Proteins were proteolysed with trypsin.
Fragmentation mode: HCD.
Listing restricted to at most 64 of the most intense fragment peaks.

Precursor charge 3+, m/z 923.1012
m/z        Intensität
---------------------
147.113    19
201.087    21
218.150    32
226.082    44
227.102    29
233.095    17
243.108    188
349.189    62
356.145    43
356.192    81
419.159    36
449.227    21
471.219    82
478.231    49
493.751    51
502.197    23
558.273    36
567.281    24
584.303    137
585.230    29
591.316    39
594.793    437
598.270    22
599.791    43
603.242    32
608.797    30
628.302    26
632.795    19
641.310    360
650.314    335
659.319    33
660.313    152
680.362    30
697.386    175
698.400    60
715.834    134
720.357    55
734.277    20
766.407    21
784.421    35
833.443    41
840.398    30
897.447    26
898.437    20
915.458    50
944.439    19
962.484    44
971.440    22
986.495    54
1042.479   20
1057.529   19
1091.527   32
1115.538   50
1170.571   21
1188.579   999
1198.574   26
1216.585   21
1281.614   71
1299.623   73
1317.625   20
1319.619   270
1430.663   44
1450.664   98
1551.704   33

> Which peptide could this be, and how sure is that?
NQLDIISMAETTMMPEEIELEMAK, probability 0.99

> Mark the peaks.
y10+ (1188.579), y10++ (594.793), y11+ (1319.619), b2+ (243.108), b6+ (697.386), y11++ (660.313), b5+ (584.303), y12+ (1450.664), b4+ (471.219), b3+ (356.192), b12-H2O+ (1299.623), y3+ (349.189), y6+ (720.357), b9+ (986.495), b10+ (1115.538), b8+ (915.458), y4+ (478.231), y8+ (962.484), b13-H2O+ (1430.663), b2-NH3+ (226.082), internal PEE (356.145), y7+ (833.443), y5+ (591.316), internal SMAE (419.159), b7+ (784.421), y13+ (1551.704), y9+ (1091.527), y2+ (218.150), b6-NH3+ (680.362), internal PE (227.102), b11-H2O+ (1198.574), b8-H2O+ (897.447), b5-NH3+ (567.281), internal PEEIE (598.270), internal AE (201.087), y10-H2O+ (1170.571), b11+ (1216.585), b7-H2O+ (766.407), b12+ (1317.625), b8-NH3+ (898.437), y1+ (147.113), internal TM (233.095)

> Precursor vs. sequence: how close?
Calculation gives m/z 923.1018, hence an error of -0.7 ppm.